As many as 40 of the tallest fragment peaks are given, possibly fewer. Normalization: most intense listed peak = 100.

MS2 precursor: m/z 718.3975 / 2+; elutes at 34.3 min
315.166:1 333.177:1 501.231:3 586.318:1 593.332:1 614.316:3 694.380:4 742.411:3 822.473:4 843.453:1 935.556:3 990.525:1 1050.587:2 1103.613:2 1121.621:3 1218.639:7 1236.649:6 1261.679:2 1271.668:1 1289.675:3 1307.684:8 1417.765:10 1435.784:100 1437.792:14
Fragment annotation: y(3) +DAK at 333.177, y(5) +FL at 593.332, y(6) +T at 694.380, y(7) +K at 822.473, y(8) +L at 935.556, y(9) +D at 1050.587, y(10) +A at 1121.621, y(11) +D at 1236.649, y(12) +A at 1307.684, b(3) +KAD at 315.166, b(5) +AD at 501.231, b(6) +L at 614.316, b(7) +K at 742.411, b(8) +T at 843.453, b(9) +F at 990.525, b(10) +L at 1103.613, b(11) +D at 1218.639, b(12) +A at 1289.675, b(12)-H2O at 1271.668, a(6) at 586.318, a(12) at 1261.679, p at 1435.784
Hits: {"KADADLKTFLDAK": 0.99}
Modifications: none
Elemental formula: C64H106N16O21
Theoretical neutral mass: 1434.7718 Da
Error: +6.0 ppm
Intensity explained: 87%
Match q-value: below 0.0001
Protein match: OmpH family outer membrane protein (D1631_04805, A0A3M7LE65)
Location: 42-54
Organism: Chryseobacterium nematophagum
Stretches of unproven order: none

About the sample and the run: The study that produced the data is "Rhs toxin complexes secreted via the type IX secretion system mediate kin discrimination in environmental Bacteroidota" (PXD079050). Derived from Chryseobacterium nematophagum. Sample conditions: material: culture supernatant (secreted proteins); time: overnight culture; extract: TCA precipitation. The digest was prepared with trypsin. Instrument: timsTOF HT.